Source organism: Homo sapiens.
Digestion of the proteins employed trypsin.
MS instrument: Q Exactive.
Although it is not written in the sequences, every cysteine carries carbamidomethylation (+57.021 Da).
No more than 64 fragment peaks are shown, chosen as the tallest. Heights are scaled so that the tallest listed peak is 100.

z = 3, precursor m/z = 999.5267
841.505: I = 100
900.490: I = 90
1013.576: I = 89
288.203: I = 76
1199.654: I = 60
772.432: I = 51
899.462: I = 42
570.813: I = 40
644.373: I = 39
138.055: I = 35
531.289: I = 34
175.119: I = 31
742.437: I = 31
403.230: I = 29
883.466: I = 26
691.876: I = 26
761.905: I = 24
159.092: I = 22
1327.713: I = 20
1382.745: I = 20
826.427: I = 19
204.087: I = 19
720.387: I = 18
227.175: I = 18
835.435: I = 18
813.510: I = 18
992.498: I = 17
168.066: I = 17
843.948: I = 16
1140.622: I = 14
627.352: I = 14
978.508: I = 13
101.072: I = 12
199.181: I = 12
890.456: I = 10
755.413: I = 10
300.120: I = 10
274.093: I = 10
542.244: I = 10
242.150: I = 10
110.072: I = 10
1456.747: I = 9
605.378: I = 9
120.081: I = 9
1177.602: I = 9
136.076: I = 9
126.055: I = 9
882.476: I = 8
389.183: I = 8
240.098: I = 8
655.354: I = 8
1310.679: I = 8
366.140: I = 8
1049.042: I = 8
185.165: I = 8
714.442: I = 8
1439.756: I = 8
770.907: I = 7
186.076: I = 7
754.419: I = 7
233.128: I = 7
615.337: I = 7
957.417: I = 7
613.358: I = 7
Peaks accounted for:
175.119	y(1) +R
288.203	y(2) +L
403.230	y(3) +D
531.289	y(4) +Q
644.373	y(5) +L
772.432	y(6) +Q
900.490	y(7) +Q
1013.576	y(8) +L
1199.654	y(9) +W
1327.713	y(10) +Q
1456.747	y(11) +E
227.175	b(2) +LL
605.378	b(5) +LQH
742.437	b(6) +H
841.505	b(7) +V
1140.622	b(10) +PSD
570.813	b(10)++
627.352	b(11)++ +L
1382.745	b(12) +E
691.876	b(12)++
1439.756	b(13) +G
720.387	b(13)++
770.907	b(14)++ +T
835.435	b(15)++ +E
899.462	b(16)++ +Q
992.498	b(17)++ +W
1049.042	b(18)++ +L
754.419	y(6)-H2O
755.413	y(6)-NH3
882.476	y(7)-H2O
883.466	y(7)-NH3
1310.679	y(10)-NH3
655.354	y(10)-H2O++
761.905	b(14)-H2O++
826.427	b(15)-H2O++
890.456	b(16)-H2O++
199.181	a(2)
714.442	a(6)
813.510	a(7)
242.150	internal LQ
300.120	internal PSD
542.244	internal PSDLE
101.072	imm Q
110.072	imm H
159.092	imm W
Potential peptides: {"LLLQHHVPSDLEGTEQWLQQLQDLR": 0.99}
Elemental formula: C133H210N38O41; Backbone bonds with an ion: 19 of 24; Source protein: Protein FAM180B (FAM180B, Q6P0A1); Residues: 84-108; Taxon: Homo sapiens; Precursor neutral mass: 2995.558 Da